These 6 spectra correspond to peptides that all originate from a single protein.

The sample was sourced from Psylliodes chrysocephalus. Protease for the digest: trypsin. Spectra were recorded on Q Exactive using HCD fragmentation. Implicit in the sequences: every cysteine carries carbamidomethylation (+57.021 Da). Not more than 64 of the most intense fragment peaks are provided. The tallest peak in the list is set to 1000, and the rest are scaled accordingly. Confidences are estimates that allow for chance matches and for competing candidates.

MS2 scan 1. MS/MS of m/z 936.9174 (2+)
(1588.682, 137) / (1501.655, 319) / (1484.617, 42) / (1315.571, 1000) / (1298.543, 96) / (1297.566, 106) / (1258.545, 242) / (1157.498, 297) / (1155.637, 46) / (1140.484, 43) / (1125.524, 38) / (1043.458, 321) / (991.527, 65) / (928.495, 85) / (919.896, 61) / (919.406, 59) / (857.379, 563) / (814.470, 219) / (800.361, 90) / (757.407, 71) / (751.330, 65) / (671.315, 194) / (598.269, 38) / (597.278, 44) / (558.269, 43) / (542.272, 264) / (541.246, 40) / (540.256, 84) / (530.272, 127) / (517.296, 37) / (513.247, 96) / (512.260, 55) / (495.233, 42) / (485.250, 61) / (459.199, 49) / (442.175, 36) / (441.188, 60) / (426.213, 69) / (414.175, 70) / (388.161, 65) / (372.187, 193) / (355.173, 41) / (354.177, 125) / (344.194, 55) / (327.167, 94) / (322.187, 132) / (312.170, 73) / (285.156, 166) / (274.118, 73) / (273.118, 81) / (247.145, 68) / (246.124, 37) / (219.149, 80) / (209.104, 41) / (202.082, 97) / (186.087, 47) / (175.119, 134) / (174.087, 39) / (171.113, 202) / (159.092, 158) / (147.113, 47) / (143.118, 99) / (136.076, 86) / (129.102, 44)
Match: VANSWGTNWGEEGYFR, 99%
Peak labels: y1 175.12, y2 322.19, y3 485.25, y4 542.27, y5 671.32, y6 800.36, y7 857.38, y8 1043.46, y9 1157.50, y10 1258.55, y11 1315.57, y12 1501.66, y12++ 751.33, y13 1588.68, b2 171.11, b3 285.16, b4 372.19, b5 558.27, y9-NH3 1140.48, y11-H2O 1297.57, y11-NH3 1298.54, y12-NH3 1484.62, b4-H2O 354.18, b5-H2O 540.26, b5-NH3 541.25, b6-H2O 597.28, a2 143.12, a4 344.19, a5 530.27, internal NS-CO 174.09, internal AN 186.09, internal NS 202.08, internal SW-CO 246.12, internal ANS 273.12, internal SW 274.12, internal NSW 388.16, internal ANSW 459.20, immonium Y 136.08, immonium W 159.09

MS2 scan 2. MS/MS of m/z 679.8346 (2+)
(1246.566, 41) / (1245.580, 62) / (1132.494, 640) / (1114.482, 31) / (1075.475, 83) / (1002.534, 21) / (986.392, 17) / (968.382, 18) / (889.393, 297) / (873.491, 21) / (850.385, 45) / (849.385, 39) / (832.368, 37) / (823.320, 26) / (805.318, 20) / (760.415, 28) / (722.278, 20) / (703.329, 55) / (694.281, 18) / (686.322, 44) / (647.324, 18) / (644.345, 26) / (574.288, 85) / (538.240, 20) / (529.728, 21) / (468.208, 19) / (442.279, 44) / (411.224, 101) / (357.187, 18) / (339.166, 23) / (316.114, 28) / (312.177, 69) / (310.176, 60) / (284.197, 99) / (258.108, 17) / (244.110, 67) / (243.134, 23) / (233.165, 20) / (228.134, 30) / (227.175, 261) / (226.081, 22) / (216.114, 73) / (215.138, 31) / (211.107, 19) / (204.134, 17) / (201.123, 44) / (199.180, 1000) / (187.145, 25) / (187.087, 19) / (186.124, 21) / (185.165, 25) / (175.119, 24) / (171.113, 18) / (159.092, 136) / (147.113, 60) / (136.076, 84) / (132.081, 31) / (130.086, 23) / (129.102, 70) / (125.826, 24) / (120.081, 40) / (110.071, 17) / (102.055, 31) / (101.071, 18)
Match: IIGWGEEYTYK, 99%
Peak labels: y1 147.11, y2 310.18, y3 411.22, y4 574.29, y5 703.33, y6 832.37, y7 889.39, y8 1075.48, y8++ 538.24, y9 1132.49, y10 1245.58, b2 227.18, b3 284.20, y1-H2O 129.10, y1-NH3 130.09, y8-NH3++ 529.73, y9-H2O 1114.48, a2 199.18, internal IG 171.11, internal GW-CO 216.11, internal GW 244.11, internal GEE 316.11, immonium E 102.06, immonium Y 136.08, immonium W 159.09

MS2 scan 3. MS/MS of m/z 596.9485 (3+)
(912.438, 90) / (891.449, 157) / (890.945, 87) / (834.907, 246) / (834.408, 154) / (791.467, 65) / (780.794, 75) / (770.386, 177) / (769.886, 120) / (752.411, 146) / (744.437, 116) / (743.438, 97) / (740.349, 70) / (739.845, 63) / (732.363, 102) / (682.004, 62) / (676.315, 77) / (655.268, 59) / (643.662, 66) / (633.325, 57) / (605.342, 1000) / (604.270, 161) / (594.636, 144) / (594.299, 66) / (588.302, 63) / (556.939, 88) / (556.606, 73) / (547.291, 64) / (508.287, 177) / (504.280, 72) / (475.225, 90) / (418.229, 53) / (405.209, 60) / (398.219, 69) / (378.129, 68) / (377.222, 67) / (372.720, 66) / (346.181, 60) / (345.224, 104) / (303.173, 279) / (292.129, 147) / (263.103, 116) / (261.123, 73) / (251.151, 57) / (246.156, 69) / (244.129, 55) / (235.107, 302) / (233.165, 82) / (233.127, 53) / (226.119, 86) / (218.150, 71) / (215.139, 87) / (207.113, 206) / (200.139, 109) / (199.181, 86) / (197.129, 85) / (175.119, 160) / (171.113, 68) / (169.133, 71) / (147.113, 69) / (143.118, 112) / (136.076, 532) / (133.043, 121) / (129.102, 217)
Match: AYGLVDEECFPYVAR, 99%
Peak labels: y1 175.12, y2 246.16, y3 345.22, y4 508.29, y5 605.34, y5++ 303.17, y6 752.41, y7 912.44, b2 235.11, b3 292.13, b4 405.21, b5 504.28, y12-H2O++ 740.35, a2 207.11, internal GL-CO 143.12, internal GL 171.11, internal PY-CO 233.13, internal PY 261.12, immonium C(cam) 133.04, immonium Y 136.08

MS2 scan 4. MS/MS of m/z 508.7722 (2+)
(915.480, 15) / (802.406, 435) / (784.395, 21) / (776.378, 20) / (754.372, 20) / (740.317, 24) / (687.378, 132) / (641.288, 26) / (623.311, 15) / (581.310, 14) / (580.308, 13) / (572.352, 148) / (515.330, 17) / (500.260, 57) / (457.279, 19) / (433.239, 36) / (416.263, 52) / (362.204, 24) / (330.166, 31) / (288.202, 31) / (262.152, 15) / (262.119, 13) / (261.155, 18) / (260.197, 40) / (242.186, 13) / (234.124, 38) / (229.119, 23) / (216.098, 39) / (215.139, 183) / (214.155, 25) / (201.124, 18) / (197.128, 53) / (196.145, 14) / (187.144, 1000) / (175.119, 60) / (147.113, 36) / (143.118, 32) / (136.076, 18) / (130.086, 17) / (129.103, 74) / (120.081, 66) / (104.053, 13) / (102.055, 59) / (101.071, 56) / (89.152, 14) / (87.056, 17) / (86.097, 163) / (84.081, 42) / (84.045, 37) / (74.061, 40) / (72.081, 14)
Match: TLDDGVQLR, 99%
Peak labels: y1 175.12, y2 288.20, y3 416.26, y4 515.33, y5 572.35, y6 687.38, y7 802.41, b2 215.14, b3 330.17, y7-H2O 784.40, b2-H2O 197.13, a1 74.06, a2 187.14, parent-NH3++ 500.26, internal LD-CO 201.12, internal LD 229.12, immonium V 72.08, immonium Q-NH3 84.05, immonium L/I 86.10, immonium Q 101.07
Probably mixed in: KLSQIENEFATNK, charge 3, m/z 507.94; its peaks: y1 147.11, b2 242.19, y2 261.16, y3 362.20, y4 433.24, b4 457.28, y5 580.31

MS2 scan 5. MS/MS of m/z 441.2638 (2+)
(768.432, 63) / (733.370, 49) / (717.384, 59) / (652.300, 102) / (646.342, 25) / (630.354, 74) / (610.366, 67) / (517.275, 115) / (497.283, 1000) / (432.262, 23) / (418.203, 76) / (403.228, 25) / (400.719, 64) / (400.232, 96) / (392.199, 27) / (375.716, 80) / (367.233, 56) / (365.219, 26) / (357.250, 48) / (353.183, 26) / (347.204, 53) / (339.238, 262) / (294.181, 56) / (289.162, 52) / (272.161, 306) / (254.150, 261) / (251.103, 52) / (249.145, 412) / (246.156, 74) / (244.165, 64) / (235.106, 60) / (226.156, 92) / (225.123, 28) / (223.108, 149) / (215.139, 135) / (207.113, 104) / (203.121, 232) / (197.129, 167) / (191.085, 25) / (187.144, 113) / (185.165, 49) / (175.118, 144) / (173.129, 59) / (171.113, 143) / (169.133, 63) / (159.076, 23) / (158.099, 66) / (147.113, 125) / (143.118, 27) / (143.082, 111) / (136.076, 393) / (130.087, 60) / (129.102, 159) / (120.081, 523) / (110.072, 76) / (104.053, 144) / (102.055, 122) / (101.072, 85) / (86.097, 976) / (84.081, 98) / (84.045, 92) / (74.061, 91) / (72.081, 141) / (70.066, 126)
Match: LGTLPPQR, 99%
Peak labels: y1 175.12, y3 400.23, y4 497.28, y4++ 249.15, y5 610.37, y7 768.43, b2 171.11, b3 272.16, y6-H2O++ 347.20, y7-H2O++ 375.72, b3-H2O 254.15, b4-H2O 367.23, a2 143.12, a3 244.17, parent-H2O++ 432.26, internal GT 159.08, internal TL-CO 187.14, internal TL-H2O 197.13, internal TL 215.14, immonium P 70.07, immonium T 74.06, immonium Q-NH3 84.05, immonium L/I 86.10, immonium Q 101.07

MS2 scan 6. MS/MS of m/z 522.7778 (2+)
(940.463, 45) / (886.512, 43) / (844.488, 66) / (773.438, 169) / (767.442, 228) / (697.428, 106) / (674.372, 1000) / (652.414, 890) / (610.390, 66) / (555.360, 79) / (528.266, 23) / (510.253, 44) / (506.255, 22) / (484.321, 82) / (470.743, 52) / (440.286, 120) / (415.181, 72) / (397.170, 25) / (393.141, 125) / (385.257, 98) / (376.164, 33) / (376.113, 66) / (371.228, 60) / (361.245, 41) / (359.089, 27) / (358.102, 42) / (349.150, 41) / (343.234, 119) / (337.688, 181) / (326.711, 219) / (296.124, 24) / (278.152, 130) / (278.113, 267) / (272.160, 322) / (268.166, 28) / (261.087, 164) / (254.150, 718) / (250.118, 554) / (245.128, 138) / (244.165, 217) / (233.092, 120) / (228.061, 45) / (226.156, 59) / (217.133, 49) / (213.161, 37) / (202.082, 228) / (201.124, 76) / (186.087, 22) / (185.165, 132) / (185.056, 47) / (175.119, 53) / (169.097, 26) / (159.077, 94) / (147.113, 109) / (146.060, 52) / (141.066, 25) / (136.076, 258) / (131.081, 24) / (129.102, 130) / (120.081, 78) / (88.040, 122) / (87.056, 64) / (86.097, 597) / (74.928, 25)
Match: NYDPAVLPR, 99%
Peak labels: y1 175.12, y3 385.26, y4 484.32, y5 555.36, y6 652.41, y6++ 326.71, y7 767.44, b2 278.11, b3 393.14, b2-NH3 261.09, b3-NH3 376.11, a1 87.06, a2 250.12, internal PA 169.10, internal VL-CO 185.17, internal VL 213.16, internal PAV 268.17, immonium L/I 86.10, immonium D 88.04, immonium Y 136.08

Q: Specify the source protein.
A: SMB domain-containing protein (PSYICH_LOCUS1891, A0A9P0CIX3).

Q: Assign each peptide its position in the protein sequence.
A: TLDDGVQLR (170-178), LGTLPPQR (179-186), NYDPAVLPR (197-205), AYGLVDEECFPYVAR (284-298), IIGWGEEYTYK (386-396), VANSWGTNWGEEGYFR (404-419).

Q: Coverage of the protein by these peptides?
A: In residues: 68 of 452, or 15%.